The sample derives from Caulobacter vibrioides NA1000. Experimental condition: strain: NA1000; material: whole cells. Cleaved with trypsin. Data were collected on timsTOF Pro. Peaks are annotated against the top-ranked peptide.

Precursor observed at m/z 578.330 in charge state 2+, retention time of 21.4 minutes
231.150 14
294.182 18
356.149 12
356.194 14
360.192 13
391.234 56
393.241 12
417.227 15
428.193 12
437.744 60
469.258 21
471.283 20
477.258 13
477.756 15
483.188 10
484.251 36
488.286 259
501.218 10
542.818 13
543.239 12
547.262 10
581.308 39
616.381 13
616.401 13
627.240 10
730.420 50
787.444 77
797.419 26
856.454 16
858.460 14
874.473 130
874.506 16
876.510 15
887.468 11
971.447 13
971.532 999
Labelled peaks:
294.182: y2
391.234: y3
488.286: y4
616.381: y5
730.420: y6
787.444: y7
874.473: y8
437.744: y8++
971.532: y9
542.818: y10++
856.454: y8-H2O
477.258: y9-H2O++
477.756: y9-NH3++
484.251: internal-PSGNK
581.308: internal-PSGNKP
Leading candidate: AIPSGNKPPFK
Chance of being right: 0.99
Competing matches: n/a
Mods: none
Molecular formula: C54H86N14O14
Calculated monoisotopic mass: 1154.6448 Da
Cleavages seen: 9 of 10
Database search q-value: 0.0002
Protein's organism: Caulobacter vibrioides
Neutral mass: 1154.645 Da